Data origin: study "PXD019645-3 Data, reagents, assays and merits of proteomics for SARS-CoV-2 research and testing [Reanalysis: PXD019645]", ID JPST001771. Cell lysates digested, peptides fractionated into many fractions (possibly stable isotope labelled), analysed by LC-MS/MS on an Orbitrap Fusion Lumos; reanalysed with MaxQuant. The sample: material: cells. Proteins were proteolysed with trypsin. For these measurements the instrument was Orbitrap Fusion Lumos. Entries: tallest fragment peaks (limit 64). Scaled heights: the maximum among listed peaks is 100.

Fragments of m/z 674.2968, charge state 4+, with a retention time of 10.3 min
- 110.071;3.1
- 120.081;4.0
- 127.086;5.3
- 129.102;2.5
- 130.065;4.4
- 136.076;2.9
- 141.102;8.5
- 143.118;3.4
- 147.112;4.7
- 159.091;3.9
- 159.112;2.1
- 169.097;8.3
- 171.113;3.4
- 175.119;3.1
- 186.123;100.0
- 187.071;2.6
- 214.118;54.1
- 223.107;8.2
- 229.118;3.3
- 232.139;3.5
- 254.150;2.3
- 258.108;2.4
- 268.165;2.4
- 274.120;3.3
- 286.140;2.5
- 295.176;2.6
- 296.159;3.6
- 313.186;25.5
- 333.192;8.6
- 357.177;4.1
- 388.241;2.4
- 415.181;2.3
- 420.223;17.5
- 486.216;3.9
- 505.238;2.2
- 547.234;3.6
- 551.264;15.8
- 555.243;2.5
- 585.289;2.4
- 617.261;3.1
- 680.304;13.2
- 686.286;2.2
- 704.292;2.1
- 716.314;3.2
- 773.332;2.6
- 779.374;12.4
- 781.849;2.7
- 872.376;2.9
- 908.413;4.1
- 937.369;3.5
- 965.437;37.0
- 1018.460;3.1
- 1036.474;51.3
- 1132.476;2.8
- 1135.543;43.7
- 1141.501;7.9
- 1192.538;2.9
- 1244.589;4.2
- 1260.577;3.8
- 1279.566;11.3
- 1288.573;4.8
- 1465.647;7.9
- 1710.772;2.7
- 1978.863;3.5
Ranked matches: {"SYQAEHGPDFPWSVGEDMSADGRR": 0.90}
Modifications: none
Elemental formula: C115H164N34O40S
Explained intensity: 11%
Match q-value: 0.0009
Stretches of unproven order: S1-H6, P8-F10, G15-D21, G22-R23
Fragment matches:
m/z 175.12: y1 +R
m/z 388.24: y3 +GR
m/z 547.23: y10^2
m/z 1192.54: y11 +V
m/z 1279.57: y12 +S
m/z 1465.65: y13 +W
m/z 781.85: y14^2 +P
m/z 1978.86: y18
m/z 773.33: b7
m/z 1132.48: b10 +PDF
m/z 223.11: a2
m/z 110.07: imm H
m/z 120.08: imm F
m/z 136.08: imm Y
m/z 159.09: imm W